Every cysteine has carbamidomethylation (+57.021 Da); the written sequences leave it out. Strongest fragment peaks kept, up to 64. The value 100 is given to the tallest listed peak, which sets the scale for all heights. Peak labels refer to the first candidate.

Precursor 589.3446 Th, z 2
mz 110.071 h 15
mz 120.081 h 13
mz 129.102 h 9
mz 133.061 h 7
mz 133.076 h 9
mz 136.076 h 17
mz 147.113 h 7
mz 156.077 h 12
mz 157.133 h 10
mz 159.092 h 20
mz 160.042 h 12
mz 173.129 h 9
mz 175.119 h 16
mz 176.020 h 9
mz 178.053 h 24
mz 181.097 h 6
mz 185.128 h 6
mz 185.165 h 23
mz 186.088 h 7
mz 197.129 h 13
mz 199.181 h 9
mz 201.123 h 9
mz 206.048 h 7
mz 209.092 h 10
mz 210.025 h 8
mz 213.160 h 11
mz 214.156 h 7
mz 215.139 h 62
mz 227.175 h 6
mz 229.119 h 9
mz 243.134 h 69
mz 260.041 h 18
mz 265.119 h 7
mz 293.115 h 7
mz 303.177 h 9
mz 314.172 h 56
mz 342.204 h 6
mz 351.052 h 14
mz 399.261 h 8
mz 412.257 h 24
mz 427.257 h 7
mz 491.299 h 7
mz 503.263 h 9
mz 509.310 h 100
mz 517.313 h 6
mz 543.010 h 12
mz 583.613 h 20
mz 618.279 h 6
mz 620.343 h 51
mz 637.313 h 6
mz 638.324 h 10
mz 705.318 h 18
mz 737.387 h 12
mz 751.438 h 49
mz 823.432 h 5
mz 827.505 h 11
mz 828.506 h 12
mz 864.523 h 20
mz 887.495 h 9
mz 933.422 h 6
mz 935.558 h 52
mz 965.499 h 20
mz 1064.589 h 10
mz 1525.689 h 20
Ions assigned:
147.11	y1
412.26	y4
509.31	y5
751.44	y7
864.52	y8
935.56	y9
243.13	b2
314.17	b3
427.26	b4
129.10	y1-18
201.12	y2-17
620.34	y6-18
215.14	a2
399.26	a4
157.13	int. AI-28
185.13	int. AI
199.18	int. II-28
227.18	int. II
Rank 1: LEAIIT[Formyl]PPPAK
Confidence: high, 90%
Mods: formylation on T6; Precursor mass error: -0.7 ppm; Intensity explained: 52%; Cleavages seen: 6 of 10; Taxon: Mus musculus; Observed mass: 1176.675 Da; Order taken from the database: L1-E2, I5-T6, P8-A10

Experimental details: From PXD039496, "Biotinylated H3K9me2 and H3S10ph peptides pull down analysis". The sample comes from Mus musculus. The sample: strain: EGFP-SSC cell line; material: spermatogonial stem cell lysate; treatment: H3K9me2 peptide bait; time: 48 h differentiation co-culture; extract: biotin-streptavidin peptide pull-down, on-bead digest. Proteolytic enzyme: trypsin. The mass spectrometer was Orbitrap Fusion Lumos. These are deconvoluted peaks, so an ion of higher charge, the precursor included, can appear at its 1+ m/z.